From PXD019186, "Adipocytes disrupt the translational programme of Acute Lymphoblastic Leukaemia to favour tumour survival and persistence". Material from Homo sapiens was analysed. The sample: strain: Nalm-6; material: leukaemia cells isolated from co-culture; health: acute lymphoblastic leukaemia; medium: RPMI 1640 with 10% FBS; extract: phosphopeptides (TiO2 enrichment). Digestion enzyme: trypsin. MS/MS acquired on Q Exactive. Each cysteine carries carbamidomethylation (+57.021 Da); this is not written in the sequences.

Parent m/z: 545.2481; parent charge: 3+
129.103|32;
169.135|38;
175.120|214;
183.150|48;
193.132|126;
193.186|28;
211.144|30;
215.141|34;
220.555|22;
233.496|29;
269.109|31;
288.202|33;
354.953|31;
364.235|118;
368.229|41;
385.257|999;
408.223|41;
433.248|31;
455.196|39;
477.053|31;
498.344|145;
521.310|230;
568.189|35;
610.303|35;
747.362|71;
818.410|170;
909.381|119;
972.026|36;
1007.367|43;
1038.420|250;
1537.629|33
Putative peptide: LLHMDS[Phospho]DDEIPIR
Confidence: 0.99
Modifications: phosphorylation on S6
Formula: C66H109N18O26PS
Calculated mass: 1632.7219 Da
Protein: Centrosome and spindle pole-associated protein 1 (CSPP1, Q1MSJ5)
Location: 961-973
Protein's organism: Homo sapiens
Neutral mass: 1632.722 Da
Residues whose order the peaks leave open: L1-H3, M4-D5, S6-D8
Peak annotations:
175.120	y1
288.202	y2
385.257	y3
193.132	y3 2+
498.344	y4
364.235	b3
610.303	b5
1007.367	b8
368.229	y3-NH3
909.381	b8-H3PO4
455.196	b8-H3PO4 2+
1038.420	b9-H3PO4
183.150	internal-IP-CO
211.144	internal-IP
269.109	internal-HM